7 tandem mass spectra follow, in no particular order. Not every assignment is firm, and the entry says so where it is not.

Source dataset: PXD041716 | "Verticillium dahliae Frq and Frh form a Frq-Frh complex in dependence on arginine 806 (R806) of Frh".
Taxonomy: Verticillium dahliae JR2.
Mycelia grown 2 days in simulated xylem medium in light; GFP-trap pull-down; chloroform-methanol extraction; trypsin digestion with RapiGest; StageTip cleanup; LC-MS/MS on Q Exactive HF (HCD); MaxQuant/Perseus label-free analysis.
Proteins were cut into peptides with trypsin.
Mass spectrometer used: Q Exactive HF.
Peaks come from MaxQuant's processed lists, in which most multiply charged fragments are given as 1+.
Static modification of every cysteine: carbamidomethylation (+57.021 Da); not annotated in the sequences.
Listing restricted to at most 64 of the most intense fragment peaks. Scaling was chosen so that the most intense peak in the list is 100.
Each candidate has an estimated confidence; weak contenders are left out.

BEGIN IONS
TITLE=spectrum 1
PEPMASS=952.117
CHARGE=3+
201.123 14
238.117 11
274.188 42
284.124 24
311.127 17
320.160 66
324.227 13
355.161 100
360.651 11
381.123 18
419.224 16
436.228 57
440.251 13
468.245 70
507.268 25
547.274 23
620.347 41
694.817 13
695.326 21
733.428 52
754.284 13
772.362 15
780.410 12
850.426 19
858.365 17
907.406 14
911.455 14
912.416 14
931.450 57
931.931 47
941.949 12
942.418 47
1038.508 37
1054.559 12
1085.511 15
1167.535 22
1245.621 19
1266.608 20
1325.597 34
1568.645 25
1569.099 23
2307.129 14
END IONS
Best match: not identified

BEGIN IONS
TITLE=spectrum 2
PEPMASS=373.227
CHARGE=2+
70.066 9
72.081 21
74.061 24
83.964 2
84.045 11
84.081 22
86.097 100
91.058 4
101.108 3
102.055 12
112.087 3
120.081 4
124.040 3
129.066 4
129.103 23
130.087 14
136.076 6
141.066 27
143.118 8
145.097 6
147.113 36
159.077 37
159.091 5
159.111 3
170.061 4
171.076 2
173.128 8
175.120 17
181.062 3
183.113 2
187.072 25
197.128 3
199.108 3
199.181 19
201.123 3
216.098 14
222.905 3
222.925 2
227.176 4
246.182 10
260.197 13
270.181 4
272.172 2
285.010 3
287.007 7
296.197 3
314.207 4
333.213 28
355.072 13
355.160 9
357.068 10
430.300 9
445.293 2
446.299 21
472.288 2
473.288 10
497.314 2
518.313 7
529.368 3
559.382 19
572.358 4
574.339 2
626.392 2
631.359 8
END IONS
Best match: not identified

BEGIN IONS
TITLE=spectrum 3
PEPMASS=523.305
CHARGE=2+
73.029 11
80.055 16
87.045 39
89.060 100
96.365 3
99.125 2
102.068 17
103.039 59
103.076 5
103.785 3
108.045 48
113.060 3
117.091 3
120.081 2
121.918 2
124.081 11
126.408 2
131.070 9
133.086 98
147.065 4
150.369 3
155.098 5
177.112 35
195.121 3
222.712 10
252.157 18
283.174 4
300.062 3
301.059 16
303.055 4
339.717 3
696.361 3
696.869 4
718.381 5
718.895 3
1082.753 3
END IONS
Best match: no peptide assigned

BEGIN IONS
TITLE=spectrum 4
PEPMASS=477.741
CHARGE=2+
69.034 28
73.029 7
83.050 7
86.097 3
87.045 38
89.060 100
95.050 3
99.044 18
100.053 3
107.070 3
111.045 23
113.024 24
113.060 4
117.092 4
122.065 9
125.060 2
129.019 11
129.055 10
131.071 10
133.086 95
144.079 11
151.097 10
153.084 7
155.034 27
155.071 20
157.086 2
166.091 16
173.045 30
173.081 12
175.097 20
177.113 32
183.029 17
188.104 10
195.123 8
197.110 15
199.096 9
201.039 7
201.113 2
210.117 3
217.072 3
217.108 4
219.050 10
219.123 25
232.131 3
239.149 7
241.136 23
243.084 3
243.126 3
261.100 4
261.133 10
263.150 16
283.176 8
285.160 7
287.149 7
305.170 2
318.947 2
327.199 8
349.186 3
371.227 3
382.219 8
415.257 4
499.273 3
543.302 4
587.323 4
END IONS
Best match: unidentified

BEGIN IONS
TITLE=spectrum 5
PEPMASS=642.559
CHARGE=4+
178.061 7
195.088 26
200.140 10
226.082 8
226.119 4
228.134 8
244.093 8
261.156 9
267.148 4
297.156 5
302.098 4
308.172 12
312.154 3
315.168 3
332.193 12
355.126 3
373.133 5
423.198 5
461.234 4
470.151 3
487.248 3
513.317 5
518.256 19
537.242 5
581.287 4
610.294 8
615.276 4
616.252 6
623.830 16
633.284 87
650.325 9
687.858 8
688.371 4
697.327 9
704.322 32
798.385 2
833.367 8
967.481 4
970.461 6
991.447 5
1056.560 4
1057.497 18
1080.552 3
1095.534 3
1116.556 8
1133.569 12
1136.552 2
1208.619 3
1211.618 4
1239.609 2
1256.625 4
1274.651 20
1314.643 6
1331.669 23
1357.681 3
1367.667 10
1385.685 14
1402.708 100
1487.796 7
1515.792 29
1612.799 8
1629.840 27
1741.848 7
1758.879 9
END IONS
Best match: unassigned

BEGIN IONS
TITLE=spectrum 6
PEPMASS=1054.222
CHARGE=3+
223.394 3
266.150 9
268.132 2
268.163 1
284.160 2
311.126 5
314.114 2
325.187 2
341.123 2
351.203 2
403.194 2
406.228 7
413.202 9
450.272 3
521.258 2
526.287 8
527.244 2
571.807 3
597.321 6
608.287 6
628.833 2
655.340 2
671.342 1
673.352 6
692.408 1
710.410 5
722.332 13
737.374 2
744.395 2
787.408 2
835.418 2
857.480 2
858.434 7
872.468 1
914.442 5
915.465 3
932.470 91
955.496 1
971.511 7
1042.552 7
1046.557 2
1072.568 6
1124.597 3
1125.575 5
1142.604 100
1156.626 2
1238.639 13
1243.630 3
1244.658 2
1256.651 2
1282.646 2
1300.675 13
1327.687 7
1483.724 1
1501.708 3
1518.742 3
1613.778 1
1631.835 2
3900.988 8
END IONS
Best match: unknown

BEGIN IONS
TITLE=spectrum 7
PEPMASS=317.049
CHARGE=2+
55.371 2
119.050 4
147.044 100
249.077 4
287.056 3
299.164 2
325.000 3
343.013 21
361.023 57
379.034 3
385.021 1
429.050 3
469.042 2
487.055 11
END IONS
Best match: unidentified